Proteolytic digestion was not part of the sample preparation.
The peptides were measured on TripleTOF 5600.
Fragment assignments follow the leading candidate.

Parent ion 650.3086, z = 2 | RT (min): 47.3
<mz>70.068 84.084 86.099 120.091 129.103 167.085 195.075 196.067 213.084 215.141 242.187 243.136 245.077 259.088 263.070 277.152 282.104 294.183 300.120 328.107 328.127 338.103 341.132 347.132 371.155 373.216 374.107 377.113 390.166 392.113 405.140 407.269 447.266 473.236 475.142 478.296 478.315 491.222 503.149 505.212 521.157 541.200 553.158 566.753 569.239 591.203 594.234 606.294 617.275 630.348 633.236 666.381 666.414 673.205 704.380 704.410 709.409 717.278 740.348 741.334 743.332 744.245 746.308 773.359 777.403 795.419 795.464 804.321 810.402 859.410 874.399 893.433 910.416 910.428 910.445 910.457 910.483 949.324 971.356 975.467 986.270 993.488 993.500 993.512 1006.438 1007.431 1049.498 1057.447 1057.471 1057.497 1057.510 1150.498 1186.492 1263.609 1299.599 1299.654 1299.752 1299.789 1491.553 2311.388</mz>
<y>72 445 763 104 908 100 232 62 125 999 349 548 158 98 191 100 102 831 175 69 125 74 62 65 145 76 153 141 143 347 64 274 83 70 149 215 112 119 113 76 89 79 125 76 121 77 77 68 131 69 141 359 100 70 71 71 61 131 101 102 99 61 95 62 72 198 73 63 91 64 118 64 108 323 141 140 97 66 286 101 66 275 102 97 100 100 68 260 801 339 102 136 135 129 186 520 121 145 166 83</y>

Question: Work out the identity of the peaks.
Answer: 294.183 y(2) +KF, 407.269 y(3) +L, 478.296 y(4) +A, 666.381 y(6) +TS, 795.419 y(7) +E, 910.457 y(8) +D, 1057.497 y(9) +M(+15.99), 1186.492 y(10) +E, 243.136 b(2) +LE, 390.166 b(3) +M(+15.99), 505.212 b(4) +D, 1006.438 b(9), 277.152 y(2)-NH3, 777.403 y(7)-H2O, 893.433 y(8)-NH3, 993.488 y(9)-CH4SO, 717.278 b(6)-H2O, 804.321 b(7)-H2O, 215.141 a(2), 1299.599 precursor, 374.107 internal EM(+15.99)D-H2O, 392.113 internal EM(+15.99)D, 521.157 internal EM(+15.99)DE, 86.099 imm L/I, 1007.431 b(9) isotope

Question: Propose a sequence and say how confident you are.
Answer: LEM(+15.99)DETSALKF [near certain, 99%]

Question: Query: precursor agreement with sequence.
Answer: By calculation the m/z is 650.3105, which means an error of -2.9 ppm.

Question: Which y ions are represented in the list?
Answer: y2, y3, y4, y6, y7, y8, y9 and y10.

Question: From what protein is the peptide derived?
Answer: Integrin alpha-4 (ITGA4, P13612), residues 926 to 936.

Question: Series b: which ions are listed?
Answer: b2, b3, b4 and b9.